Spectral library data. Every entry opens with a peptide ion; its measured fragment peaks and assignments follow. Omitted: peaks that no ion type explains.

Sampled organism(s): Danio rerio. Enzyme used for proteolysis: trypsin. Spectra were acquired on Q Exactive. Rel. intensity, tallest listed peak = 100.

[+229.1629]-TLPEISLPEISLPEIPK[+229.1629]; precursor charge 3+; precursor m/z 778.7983
199.108	19	int(PE-CO)
227.103	68	int(PE)
230.170	18	tag ion
331.217	17	b1
340.185	6	int(LPE)
376.277	19	y1
416.307	8	a2
444.303	47	b2
473.328	100	y2
586.417	9	y3
670.395	39	b4
783.481	19	b5
812.509	38	y5
852.503	31	b6-H2O
870.514	29	b6
965.588	7	b7-H2O
983.596	18	b7
Chance of being right: 99%

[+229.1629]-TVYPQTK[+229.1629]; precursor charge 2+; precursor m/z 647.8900
230.170	70	tag ion
303.223	20	a1
331.218	62	b1
358.265	5	y1-H2O
376.276	25	y1
402.293	10	a2
412.275	7	b2-H2O
430.287	45	b2
477.324	31	y2
565.355	21	a3
593.351	41	b3
702.436	100	y4
818.455	9	b5
865.500	19	y5
Chance of being right: 98%

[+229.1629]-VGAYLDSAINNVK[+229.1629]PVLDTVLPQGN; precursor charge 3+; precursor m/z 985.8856
133.061	12	y1
198.124	11	int(PQ-CO)
226.119	89	int(PQ)
230.170	72	tag ion
283.141	9	int(PQG)
300.131	11	y3-H2O
329.239	10	b1
386.261	12	b2
398.168	36	y4-NH3
415.194	100	y4
457.298	13	b3
620.364	22	b4
733.448	11	b5
848.474	43	b6
902.519	37	b13(2+)
935.501	13	b7
1006.542	28	b8
1114.641	12	b17(2+)
1119.632	10	b9
1233.671	10	b10
1347.723	11	b11
1446.783	13	b12
Chance of being right: 99%